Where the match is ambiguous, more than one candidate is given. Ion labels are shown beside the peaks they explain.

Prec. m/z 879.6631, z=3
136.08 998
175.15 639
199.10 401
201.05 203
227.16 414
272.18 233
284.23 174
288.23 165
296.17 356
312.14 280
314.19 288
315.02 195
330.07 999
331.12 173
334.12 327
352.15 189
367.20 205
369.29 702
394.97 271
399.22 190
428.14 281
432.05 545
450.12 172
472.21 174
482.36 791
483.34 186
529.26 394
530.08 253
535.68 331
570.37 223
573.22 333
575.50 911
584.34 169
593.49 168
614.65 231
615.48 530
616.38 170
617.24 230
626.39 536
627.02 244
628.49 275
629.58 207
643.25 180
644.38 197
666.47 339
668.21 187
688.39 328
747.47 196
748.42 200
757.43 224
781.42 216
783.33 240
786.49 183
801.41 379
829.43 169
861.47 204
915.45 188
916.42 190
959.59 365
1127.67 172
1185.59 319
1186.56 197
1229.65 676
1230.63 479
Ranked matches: no reliable match

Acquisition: Organism(s): Mus musculus. Which instrument? Orbitrap Fusion Lumos. Low-resolution MS/MS; allow 0.5 m/z on fragment masses.